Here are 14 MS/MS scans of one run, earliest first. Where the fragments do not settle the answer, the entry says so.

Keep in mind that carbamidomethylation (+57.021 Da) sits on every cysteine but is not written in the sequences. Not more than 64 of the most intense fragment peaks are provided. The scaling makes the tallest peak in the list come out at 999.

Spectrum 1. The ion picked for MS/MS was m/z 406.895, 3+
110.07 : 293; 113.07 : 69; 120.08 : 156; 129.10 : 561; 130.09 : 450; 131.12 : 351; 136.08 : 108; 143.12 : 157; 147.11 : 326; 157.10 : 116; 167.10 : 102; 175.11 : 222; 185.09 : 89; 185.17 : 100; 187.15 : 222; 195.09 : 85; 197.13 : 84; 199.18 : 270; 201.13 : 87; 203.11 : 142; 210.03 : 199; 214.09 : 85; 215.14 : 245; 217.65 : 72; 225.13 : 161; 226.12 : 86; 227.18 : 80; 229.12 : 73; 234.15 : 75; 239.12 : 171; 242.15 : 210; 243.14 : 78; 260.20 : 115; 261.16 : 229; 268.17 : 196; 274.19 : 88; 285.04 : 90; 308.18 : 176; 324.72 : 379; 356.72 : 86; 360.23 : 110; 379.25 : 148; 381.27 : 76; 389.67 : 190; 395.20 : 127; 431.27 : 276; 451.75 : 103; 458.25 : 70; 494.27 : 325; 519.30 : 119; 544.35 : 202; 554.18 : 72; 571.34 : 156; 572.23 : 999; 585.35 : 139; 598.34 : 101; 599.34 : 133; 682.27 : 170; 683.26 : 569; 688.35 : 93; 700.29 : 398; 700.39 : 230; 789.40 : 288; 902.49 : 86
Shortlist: {"TTIITGHPYSK via the M+1 peak": "99%"}
PTMs: none | Theoretical neutral mass: 1216.6452 Da | Backbone bonds with an ion: 7 of 10 | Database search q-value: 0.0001
Labelled peaks:
- 129.10: y1-H2O
- 130.09: y1-NH3
- 147.11: y1
- 494.27: y4
- 110.07: immonium H
- 789.40: y7
- 175.11: a2
- 203.11: b2
- 395.20: y7²⁺
- 136.08: immonium Y
- 451.75: y8²⁺
- 688.35: y6
- 185.09: b2-H2O
- 902.49: y8
- 234.15: y2

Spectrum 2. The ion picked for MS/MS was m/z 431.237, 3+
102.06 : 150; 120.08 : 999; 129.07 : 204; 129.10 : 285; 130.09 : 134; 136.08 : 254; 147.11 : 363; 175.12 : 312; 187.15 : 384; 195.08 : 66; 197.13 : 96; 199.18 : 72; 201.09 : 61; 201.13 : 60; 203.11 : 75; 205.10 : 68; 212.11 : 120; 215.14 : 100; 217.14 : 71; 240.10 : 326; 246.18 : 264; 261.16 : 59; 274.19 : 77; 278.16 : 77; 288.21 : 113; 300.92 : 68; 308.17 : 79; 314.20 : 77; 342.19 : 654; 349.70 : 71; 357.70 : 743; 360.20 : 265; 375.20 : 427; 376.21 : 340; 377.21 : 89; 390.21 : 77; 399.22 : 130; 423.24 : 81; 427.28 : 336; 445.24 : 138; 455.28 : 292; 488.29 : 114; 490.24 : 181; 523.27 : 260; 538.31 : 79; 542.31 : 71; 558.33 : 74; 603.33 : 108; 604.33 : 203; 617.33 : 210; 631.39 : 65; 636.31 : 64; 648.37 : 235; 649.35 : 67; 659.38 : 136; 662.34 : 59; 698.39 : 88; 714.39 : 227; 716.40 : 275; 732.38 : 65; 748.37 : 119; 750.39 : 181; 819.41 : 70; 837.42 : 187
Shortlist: {"RGAGISET[Dehydrated]YTVR": "30%", "RGAGISE[Dehydrated]TYTVR": "5%"}
Localization is not certain.
Labelled peaks (best match):
- 342.19: b4
- 427.28: a5
- 175.12: y1
- 455.28: b5
- 136.08: immonium Y
- 837.42: y7
- 750.39: y6
- 102.06: immonium E
- 603.33: y5-H2O
- 538.31: y4
- 314.20: a4
- 274.19: y2
- 542.31: b6
- 819.41: y7-H2O
- 732.38: y6-H2O

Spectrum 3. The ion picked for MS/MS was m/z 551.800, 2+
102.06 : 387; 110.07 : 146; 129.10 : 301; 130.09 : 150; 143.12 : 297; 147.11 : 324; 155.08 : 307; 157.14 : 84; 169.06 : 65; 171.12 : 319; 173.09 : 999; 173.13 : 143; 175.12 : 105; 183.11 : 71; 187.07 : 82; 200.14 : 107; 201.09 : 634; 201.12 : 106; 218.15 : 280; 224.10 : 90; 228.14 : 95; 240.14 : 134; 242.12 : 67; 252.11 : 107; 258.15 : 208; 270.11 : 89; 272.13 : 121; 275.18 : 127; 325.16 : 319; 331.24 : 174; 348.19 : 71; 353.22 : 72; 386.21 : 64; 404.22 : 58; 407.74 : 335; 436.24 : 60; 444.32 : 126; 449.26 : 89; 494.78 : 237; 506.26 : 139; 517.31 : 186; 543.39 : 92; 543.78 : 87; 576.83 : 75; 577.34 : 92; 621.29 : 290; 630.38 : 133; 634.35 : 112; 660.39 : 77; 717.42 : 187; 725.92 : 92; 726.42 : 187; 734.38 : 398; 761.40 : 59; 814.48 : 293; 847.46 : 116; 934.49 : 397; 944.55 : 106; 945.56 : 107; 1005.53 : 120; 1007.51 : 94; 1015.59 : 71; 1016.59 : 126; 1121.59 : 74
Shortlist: {"EGTPSILEQK via the M+1 peak": "99%"}
PTMs: none | Theoretical neutral mass: 1100.5714 Da | Backbone bonds with an ion: 7 of 9 | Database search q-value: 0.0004
Labelled peaks:
- 102.06: a1
- 407.74: y7²⁺
- 147.11: y1
- 129.10: y1-H2O
- 814.48: y7
- 258.15: y2-NH3
- 717.42: y6
- 517.31: y4
- 130.09: y1-NH3
- 275.18: y2
- 449.26: y8-H2O²⁺
- 270.11: b3-H2O
- 187.07: b2
- 169.06: b2-H2O
- 386.21: y3-H2O
- 404.22: y3

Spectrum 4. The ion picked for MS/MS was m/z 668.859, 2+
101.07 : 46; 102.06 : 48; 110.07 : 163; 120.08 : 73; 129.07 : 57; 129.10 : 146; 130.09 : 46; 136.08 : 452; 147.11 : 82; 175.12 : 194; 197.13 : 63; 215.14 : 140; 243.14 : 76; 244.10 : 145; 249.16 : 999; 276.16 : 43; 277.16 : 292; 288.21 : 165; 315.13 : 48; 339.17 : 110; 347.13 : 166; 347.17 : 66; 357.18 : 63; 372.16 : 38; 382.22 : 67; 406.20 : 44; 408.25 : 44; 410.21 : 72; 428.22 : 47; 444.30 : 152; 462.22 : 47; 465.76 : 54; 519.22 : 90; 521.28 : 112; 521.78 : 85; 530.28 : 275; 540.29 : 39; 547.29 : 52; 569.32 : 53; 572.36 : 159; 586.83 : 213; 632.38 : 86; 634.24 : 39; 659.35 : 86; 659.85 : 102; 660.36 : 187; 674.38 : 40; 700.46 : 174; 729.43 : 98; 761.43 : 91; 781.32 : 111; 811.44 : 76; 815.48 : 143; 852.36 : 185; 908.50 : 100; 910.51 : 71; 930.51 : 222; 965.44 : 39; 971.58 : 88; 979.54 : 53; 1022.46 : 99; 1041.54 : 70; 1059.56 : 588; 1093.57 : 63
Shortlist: {"ELNAFESEIRK via the M+1 peak": "95%"}
PTMs: none | Theoretical neutral mass: 1334.6830 Da | Backbone bonds with an ion: 6 of 10 | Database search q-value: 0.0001
Labelled peaks:
- 129.10: y1-H2O
- 215.14: a2
- 339.17: b3-H2O
- 659.85: p-H2O²⁺+i
- 908.50: y7
- 761.43: y6
- 659.35: p-H2O²⁺
- 632.38: y5
- 147.11: y1
- 243.14: b2
- 120.08: immonium F
- 410.21: b4-H2O
- 357.18: b3
- 1093.57: y9
- 979.54: y8
- 547.29: y9²⁺
- 102.06: a1
- 428.22: b4
- 130.09: y1-NH3

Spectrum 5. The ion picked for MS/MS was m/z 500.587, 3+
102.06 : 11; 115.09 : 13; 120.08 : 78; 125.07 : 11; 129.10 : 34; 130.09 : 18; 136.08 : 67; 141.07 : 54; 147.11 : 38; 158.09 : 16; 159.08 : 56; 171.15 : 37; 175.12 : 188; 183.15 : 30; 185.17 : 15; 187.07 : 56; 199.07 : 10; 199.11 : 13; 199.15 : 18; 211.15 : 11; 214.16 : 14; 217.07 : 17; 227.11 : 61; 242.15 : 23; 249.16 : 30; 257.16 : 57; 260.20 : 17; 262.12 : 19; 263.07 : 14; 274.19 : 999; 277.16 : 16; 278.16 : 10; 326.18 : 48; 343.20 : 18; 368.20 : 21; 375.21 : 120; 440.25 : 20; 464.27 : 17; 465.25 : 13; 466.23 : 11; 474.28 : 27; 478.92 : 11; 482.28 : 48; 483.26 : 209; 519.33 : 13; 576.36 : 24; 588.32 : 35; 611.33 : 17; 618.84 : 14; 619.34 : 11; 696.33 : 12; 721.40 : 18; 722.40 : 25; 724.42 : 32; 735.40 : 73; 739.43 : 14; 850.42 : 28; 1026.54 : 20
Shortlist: {"M[Oxidation]DPITGEYGPFKK via the M+1 peak": "85%"}
PTMs: oxidation on M1 | Theoretical neutral mass: 1497.7174 Da | Backbone bonds with an ion: 6 of 12 | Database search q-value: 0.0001
Labelled peaks:
- 120.08: immonium F
- 136.08: immonium Y
- 147.11: y1
- 129.10: y1-H2O
- 722.40: y6-NH3
- 576.36: y5
- 1026.54: y9
- 130.09: y1-NH3
- 618.84: y11²⁺
- 263.07: b2
- 739.43: y6
- 519.33: y4
- 696.33: b7-CH4SO
- 478.92: p-CH4SO³⁺
- 102.06: immonium E
- 199.07: b2-CH4SO

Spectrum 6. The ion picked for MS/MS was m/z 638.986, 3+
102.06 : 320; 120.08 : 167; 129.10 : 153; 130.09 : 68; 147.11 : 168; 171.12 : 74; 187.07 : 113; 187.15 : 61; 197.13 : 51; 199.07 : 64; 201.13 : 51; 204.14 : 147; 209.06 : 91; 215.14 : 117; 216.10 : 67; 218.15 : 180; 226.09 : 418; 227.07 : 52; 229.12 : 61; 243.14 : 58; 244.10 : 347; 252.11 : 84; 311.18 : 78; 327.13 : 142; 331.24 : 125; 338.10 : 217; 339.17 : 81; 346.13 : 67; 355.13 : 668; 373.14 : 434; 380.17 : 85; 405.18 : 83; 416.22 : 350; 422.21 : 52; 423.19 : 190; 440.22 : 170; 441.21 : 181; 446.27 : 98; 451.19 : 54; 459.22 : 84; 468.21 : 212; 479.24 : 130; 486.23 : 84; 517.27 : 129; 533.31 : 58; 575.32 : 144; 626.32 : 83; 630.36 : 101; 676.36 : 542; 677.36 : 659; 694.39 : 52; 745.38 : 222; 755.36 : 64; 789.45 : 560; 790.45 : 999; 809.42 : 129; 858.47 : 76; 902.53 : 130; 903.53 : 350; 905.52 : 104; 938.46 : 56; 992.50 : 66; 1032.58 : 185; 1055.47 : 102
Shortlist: {"NHQVFEGGGEIDLTPDGK via the M+2 peak": "99%"}
PTMs: none | Theoretical neutral mass: 1911.8963 Da | Backbone bonds with an ion: 12 of 17 | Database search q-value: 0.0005
Labelled peaks:
- 416.22: y4
- 102.06: immonium E
- 745.38: y7
- 147.11: y1
- 120.08: immonium F
- 129.10: y1-H2O
- 204.14: y2
- 479.24: b4
- 517.27: y5
- 1055.47: b10
- 630.36: y6
- 380.17: b3
- 252.11: b2
- 626.32: b5
- 858.47: y8
- 130.09: y1-NH3
- 755.36: b6

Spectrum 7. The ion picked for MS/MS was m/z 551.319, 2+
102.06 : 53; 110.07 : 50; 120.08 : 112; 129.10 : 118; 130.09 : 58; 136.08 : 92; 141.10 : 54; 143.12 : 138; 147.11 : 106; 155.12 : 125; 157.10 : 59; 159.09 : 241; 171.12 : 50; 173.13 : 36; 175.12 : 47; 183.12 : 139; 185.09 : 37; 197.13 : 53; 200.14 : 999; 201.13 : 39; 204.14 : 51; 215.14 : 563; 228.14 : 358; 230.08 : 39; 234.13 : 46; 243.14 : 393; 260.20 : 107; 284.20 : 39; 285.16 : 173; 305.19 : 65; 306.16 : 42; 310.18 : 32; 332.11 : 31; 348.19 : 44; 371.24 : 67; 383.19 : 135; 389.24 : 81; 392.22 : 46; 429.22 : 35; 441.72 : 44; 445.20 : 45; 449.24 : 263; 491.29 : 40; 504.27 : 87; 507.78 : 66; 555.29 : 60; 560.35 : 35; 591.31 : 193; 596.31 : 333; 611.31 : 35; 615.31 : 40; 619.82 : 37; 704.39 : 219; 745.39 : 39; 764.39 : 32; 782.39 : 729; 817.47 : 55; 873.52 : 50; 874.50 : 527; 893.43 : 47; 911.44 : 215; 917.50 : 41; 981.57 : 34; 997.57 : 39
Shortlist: {"NIGIISN[Deamidated]EIK": "99%"}
PTMs: deamidation on N7 | Theoretical neutral mass: 1100.6077 Da | Backbone bonds with an ion: 8 of 9 | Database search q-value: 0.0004
Labelled peaks:
- 200.14: a2
- 874.50: y8
- 228.14: b2
- 704.39: y6
- 591.31: y5
- 285.16: b3
- 129.10: y1-H2O
- 260.20: y2
- 147.11: y1
- 504.27: y4
- 389.24: y3
- 371.24: y3-H2O
- 130.09: y1-NH3
- 817.47: y7
- 102.06: immonium E
- 445.20: internal ISN[Deamidated]E
- 284.20: internal IGI
- 332.11: internal SN[Deamidated]E

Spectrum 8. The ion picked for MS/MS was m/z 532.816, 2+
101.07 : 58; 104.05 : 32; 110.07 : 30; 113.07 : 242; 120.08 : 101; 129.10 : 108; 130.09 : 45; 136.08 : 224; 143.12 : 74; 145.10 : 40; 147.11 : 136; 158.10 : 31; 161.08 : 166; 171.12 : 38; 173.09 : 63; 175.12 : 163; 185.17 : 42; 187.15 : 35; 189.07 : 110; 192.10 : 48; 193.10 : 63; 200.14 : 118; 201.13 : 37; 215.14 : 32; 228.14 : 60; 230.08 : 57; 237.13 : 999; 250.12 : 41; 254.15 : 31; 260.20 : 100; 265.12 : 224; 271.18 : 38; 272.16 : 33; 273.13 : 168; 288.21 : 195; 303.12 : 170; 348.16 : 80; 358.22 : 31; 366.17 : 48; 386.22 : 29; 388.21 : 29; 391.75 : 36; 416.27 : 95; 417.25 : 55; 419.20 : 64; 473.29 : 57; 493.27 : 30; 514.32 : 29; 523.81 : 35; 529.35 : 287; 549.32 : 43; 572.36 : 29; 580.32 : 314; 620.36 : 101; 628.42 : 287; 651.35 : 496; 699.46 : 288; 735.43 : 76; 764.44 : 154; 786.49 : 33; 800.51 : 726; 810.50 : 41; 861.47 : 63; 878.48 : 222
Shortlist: {"TYTAVLQLR": "99%"}
PTMs: none | Theoretical neutral mass: 1063.6026 Da | Backbone bonds with an ion: 7 of 8 | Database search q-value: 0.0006
Labelled peaks:
- 237.13: a2
- 800.51: y7
- 699.46: y6
- 529.35: y4
- 628.42: y5
- 265.12: b2
- 136.08: immonium Y
- 288.21: y2
- 175.12: y1
- 416.27: y3
- 348.16: b3-H2O
- 143.12: internal AV-CO
- 419.20: b4-H2O
- 173.09: internal TA
- 101.07: immonium Q
- 473.29: y8-H2O²⁺
- 366.17: b3
- 145.10: internal TA-CO
- 171.12: internal AV
- 271.18: y2-NH3
- 391.75: y7-H2O²⁺
- 523.81: p-H2O²⁺
- 272.16: internal TAV
- 254.15: internal TAV-H2O
- 158.10: y1-NH3

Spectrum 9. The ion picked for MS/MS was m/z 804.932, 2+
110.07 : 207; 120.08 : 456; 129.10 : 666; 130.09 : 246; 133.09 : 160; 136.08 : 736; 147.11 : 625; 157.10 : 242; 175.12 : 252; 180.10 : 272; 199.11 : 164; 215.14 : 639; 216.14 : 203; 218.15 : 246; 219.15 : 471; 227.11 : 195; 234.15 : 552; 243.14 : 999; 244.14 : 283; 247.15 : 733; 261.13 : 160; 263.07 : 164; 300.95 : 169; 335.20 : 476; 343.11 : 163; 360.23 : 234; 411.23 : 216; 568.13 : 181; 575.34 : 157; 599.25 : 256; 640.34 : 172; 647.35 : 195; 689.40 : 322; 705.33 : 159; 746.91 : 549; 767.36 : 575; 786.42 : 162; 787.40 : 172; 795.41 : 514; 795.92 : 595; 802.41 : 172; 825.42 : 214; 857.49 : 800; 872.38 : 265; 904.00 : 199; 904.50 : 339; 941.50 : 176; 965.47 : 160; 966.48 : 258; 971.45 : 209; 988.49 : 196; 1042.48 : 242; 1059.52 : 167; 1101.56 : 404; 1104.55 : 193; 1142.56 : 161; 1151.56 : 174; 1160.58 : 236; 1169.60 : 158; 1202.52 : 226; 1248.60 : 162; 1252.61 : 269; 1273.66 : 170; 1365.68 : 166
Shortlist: {"DDRPDLLYATLTSK via the M+1 peak": "99%"}
PTMs: none | Theoretical neutral mass: 1606.8203 Da | Backbone bonds with an ion: 10 of 13 | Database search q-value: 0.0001
Labelled peaks:
- 136.08: immonium Y
- 129.10: y1-H2O
- 147.11: y1
- 795.92: p-NH3²⁺
- 234.15: y2
- 746.91: y13²⁺
- 335.20: y3
- 689.40: y12²⁺
- 599.25: b5
- 130.09: y1-NH3
- 1160.58: b10
- 825.42: b7
- 216.14: y2-H2O
- 988.49: b8
- 1273.66: b11
- 1059.52: b9
- 1142.56: b10-H2O

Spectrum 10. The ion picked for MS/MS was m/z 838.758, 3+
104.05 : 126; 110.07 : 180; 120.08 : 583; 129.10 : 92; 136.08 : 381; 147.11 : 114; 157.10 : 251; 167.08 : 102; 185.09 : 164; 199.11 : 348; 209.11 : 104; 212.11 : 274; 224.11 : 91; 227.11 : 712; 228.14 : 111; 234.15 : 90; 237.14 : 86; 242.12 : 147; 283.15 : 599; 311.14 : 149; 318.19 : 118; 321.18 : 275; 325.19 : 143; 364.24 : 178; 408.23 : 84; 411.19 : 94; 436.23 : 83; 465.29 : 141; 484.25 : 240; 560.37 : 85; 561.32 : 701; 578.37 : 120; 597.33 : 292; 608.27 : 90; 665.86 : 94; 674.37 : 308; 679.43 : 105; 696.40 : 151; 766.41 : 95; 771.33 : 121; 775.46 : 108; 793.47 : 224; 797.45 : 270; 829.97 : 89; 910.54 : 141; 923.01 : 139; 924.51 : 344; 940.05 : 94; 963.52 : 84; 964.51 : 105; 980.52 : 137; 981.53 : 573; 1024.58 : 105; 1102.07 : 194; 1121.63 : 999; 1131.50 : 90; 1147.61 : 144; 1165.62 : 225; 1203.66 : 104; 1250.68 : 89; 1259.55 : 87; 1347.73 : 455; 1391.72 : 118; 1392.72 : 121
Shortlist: {"FYNEDGELQTLSFNGGLDRPLK via the M+1 peak": "80%"}
Labelled peaks:
- 283.15: a2
- 120.08: immonium F
- 136.08: immonium Y
- 1102.07: y20²⁺
- 311.14: b2
- 923.01: y17²⁺
- 980.52: y18²⁺
- 147.11: y1
- 1203.66: y11
- 129.10: y1-H2O
- 829.97: y15²⁺

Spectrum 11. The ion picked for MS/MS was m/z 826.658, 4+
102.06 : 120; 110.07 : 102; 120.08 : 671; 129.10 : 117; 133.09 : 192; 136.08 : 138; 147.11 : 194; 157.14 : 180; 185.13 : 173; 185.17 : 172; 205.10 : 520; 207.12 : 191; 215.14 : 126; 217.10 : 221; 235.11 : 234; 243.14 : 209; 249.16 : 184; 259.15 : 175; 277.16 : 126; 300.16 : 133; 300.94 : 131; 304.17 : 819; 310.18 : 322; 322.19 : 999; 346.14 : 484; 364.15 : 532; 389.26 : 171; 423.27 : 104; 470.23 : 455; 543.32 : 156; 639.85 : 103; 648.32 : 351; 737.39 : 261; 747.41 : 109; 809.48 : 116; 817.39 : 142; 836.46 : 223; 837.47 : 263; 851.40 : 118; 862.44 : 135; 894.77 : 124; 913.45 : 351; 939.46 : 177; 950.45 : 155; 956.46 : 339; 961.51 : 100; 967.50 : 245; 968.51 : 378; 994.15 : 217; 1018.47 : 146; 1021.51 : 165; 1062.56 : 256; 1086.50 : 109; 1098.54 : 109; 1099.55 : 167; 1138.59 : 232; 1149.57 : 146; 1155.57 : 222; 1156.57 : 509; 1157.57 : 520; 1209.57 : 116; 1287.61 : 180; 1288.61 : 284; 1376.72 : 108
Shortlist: {"RVFEEELN[Deamidated]DLHLRFSEMGMMVNEAIYK via the M+2 peak": "75%", "RVFEEELNDLHLRFSEMGMMVNEAIYK via the M+3 peak": "15%"}
Deamidation and a 13C precursor both add about 1 Da.
Labelled peaks (best match):
- 120.08: immonium F
- 1157.57: y10+2i
- 1156.57: y10+i
- 968.51: y8+i
- 310.18: y2
- 837.47: y7+i
- 737.39: y6
- 967.50: y8
- 836.46: y7
- 1155.57: y10
- 147.11: y1
- 1099.55: y9+i
- 136.08: immonium Y
- 102.06: immonium E
- 129.10: y1-H2O
- 1098.54: y9
- 423.27: y3
- 110.07: immonium H

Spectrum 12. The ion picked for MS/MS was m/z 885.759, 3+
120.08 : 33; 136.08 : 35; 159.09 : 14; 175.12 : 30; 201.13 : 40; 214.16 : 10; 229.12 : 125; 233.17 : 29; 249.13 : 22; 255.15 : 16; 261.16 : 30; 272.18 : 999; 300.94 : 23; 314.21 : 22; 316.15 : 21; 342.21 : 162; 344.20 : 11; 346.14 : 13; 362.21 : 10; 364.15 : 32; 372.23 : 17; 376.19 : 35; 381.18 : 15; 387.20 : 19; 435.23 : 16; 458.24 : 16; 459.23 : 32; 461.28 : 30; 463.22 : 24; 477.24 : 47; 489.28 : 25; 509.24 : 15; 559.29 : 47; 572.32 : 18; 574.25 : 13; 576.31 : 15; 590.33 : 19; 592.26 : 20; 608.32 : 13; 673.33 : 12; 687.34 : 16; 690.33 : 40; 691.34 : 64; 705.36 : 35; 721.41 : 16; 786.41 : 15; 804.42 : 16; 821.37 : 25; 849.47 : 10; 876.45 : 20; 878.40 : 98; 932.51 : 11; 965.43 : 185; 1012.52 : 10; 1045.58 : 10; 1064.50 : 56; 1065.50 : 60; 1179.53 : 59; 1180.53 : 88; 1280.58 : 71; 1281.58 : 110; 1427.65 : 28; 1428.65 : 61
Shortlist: {"IDSWLDPYHDAADAAYQLVQSM[Oxidation]K via the M+2 peak": "90%"}
PTMs: oxidation on M22 | Theoretical neutral mass: 2652.2166 Da | Backbone bonds with an ion: 8 of 22 | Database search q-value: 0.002
Labelled peaks:
- 229.12: b2
- 1064.50: b19-NH3²⁺
- 201.13: a2
- 136.08: immonium Y
- 364.15: y3-NH3
- 821.37: b15²⁺
- 316.15: b3
- 721.41: y6
- 381.18: y3
- 509.24: y4
- 159.09: immonium W
- 608.32: y5
- 1012.52: y8
- 849.47: y7

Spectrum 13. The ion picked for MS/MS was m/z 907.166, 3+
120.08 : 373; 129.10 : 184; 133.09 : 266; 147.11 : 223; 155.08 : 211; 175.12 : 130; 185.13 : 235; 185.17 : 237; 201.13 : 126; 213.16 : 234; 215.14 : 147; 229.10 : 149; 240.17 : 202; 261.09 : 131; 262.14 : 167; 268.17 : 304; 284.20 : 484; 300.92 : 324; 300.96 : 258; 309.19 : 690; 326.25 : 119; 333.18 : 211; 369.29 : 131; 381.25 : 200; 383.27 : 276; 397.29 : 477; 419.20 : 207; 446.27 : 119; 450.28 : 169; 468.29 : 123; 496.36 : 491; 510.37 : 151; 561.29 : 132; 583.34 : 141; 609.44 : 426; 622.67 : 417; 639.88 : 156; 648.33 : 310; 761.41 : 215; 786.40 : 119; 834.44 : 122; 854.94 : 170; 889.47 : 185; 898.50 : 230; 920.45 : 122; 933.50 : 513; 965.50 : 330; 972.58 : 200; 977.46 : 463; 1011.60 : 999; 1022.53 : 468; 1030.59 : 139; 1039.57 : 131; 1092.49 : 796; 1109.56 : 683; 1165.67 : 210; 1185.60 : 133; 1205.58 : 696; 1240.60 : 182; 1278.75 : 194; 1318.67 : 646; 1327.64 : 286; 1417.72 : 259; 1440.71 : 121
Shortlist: {"KIAGIATNEIPGILSMSGGFISDIADK via the M+1 peak": "99%"}
PTMs: none | Theoretical neutral mass: 2717.4310 Da | Backbone bonds with an ion: 16 of 26 | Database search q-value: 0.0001
Labelled peaks:
- 1011.60: b10
- 1109.56: y11
- 284.20: internal GIL
- 1022.53: y10
- 120.08: immonium F
- 965.50: y9
- 648.33: y6
- 268.17: internal IPG
- 1327.64: y13
- 898.50: b9
- 147.11: y1
- 761.41: y7
- 333.18: y3
- 1165.67: b12
- 381.25: internal IPGI
- 1278.75: b13
- 129.10: y1-H2O
- 1240.60: y12
- 262.14: y2
- 639.88: b13²⁺
- 583.34: b12²⁺
- 561.29: y5
- 1440.71: y14
- 446.27: y4

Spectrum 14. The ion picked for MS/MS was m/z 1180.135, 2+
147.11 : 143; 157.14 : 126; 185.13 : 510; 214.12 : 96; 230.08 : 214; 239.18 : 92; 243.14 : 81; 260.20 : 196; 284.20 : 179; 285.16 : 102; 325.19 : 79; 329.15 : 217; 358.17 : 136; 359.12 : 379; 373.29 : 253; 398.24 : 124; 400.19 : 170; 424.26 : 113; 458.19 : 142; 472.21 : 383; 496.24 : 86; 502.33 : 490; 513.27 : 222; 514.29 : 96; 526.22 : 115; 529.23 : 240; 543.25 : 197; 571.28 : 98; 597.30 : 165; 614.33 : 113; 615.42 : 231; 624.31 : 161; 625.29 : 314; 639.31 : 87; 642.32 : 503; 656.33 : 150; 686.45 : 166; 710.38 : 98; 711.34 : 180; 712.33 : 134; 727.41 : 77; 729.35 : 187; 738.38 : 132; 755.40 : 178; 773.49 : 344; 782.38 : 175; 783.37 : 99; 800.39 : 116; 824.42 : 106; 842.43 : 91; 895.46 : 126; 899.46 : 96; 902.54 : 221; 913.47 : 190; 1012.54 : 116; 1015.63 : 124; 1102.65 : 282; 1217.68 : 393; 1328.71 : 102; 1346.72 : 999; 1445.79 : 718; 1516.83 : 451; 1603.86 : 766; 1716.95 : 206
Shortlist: {"IAVNDELSAVEDSLESAIELLK via the M+1 peak": "99%"}
PTMs: none | Theoretical neutral mass: 2357.2214 Da | Backbone bonds with an ion: 19 of 21 | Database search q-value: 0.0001
Labelled peaks:
- 1346.72: y12
- 1603.86: y15
- 1445.79: y13
- 185.13: b2
- 642.32: b6
- 502.33: y4
- 1516.83: y14
- 1217.68: y11
- 472.21: internal NDEL
- 359.12: internal NDE
- 773.49: y7
- 625.29: b6-NH3
- 1102.65: y10
- 373.29: y3
- 615.42: y5
- 513.27: b5
- 902.54: y8
- 329.15: internal VND
- 230.08: internal ND
- 1716.95: y16
- 260.20: y2
- 913.47: b9
- 284.20: b3
- 755.40: b7
- 400.19: internal AVND
- 686.45: y6
- 624.31: b6-H2O
- 147.11: y1
- 458.19: internal VNDE
- 358.17: internal DEL
- 738.38: b7-NH3
- 157.14: a2
- 895.46: b9-H2O
- 398.24: b4
- 1012.54: b10
- 614.33: a6
- 824.42: b8-H2O
- 285.16: internal AVN
- 1328.71: y12-H2O
- 214.12: internal VN
- 842.43: b8
- 496.24: b5-NH3
- 243.14: internal EL
- 727.41: a7

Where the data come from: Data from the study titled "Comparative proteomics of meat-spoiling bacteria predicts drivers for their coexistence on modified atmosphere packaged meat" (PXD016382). Conditions of this sample: material: bacterial cells; medium: meat simulation medium; time: exponential growth phase. Proteolysis was carried out with trypsin. Precursors were fragmented using HCD; instrument: Q Exactive HF-X.